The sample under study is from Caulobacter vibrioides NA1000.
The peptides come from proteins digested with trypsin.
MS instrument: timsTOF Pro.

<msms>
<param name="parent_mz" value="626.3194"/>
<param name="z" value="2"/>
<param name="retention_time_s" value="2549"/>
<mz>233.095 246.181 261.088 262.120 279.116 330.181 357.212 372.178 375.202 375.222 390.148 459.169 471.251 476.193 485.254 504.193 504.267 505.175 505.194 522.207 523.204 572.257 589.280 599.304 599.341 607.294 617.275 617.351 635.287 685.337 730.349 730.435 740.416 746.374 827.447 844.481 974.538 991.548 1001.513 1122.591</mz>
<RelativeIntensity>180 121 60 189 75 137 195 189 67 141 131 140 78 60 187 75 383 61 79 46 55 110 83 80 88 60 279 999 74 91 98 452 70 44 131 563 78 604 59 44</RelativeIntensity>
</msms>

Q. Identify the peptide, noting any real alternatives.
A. EMFNILEEVK
Est. probability: 0.99
Not ruled out: none

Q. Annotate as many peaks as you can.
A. 233.10: a2, 246.18: y2, 261.09: b2, 262.12: internal FN, 279.12: internal MF, 357.21: y3-18, 372.18: internal LEE, 375.20: internal FNI, 375.22: y3, 390.15: b3-18, 504.19: b4-18, 504.27: y4, 505.18: b4-17, 522.21: b4, 599.34: y5-18, 607.29: a5, 617.28: b5-18, 617.35: y5, 635.29: b5, 730.44: y6, 827.45: y7-17, 844.48: y7, 991.55: y8, 1122.59: y9

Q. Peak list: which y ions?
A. y2, y3, y4, y5, y6, y7, y8 and y9.